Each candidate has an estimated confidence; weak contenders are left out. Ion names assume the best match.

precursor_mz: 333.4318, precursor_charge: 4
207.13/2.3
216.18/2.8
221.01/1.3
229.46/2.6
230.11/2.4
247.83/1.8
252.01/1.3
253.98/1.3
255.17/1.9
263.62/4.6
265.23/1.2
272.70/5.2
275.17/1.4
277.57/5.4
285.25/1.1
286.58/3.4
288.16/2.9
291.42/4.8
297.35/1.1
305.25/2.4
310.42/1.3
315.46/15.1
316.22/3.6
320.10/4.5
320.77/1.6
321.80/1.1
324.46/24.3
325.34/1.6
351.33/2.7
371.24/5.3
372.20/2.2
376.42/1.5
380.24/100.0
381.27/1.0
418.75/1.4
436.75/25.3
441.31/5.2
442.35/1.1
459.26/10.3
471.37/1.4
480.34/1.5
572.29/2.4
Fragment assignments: 315.46 y_5^2; 380.24 y_6^2; 436.75 y_7^2; 459.26 b_4; 572.29 b_5; 351.33 b_6^2; 441.31 b_4-H2O; 442.35 b_4-H2O 13C
Matches: {"KNESLEDALRR": 0.90}
Molecular formula: C54H95N19O20
Theoretical neutral mass: 1329.7001 Da
Intensity explained: 61%
Bonds covered: 3 of 10
Source protein: Small ribosomal subunit protein bS21 (rpsU, A6QHB8)
Protein's organism: Staphylococcus aureus
Stretches of unproven order: K1-S4, D7-R11

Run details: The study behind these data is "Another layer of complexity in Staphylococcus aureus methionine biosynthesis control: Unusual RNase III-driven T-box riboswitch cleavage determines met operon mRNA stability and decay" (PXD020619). Organism of origin: Staphylococcus aureus subsp. aureus str. Newman. Proteins were digested with trypsin. These are CID spectra. Fragments were measured at unit resolution, so match them within 0.5 m/z.